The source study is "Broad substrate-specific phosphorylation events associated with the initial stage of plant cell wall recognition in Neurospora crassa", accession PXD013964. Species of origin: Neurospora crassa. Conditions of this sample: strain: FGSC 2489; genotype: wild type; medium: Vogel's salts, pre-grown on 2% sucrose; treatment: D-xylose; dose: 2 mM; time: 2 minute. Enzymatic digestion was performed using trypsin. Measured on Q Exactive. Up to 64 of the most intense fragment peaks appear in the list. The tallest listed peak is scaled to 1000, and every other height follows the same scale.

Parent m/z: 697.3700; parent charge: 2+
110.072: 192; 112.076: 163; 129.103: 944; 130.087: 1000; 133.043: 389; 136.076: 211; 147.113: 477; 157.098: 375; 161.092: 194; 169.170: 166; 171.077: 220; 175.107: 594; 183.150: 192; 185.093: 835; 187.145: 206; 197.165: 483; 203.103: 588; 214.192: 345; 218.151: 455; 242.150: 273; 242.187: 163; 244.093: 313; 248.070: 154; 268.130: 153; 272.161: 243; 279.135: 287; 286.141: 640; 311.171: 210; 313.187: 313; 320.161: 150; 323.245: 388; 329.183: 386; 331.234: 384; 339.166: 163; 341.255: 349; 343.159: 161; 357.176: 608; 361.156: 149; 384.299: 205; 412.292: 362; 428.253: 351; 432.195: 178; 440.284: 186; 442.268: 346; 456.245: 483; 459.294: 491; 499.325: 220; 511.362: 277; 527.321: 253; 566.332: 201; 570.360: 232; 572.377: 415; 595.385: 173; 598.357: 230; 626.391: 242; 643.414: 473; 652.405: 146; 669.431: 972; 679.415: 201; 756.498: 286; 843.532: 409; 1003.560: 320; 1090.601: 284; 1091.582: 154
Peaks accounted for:
  147.113 y1
  218.151 y2
  331.234 y3
  459.294 y4
  572.377 y5
  643.414 y6
  756.498 y7
  843.532 y8
  1003.560 y9
  1090.601 y10
  203.103 b2
  129.103 y1-H2O
  130.087 y1-NH3
  442.268 y4-NH3
  626.391 y6-NH3
  185.093 b2-H2O
  286.141 b3-H2O
  175.107 a2
  272.161 internal SLA
  313.187 internal AIQ
  361.156 internal C[+57.0215]SL
  432.195 internal C[+57.0215]SLA
  133.043 imm(C(cam))
Possible peptides:
1. TTTSC[+57.0215]SLAIQLAK - high
Calculated mass: 1392.7283 Da | Precursor error: -2.0 ppm | Backbone bonds with an ion: 11 of 12 | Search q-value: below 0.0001 | Source protein: ATPase get3 (get3, Q870U4) | Location: 40-52 | Residues the ladder does not order: none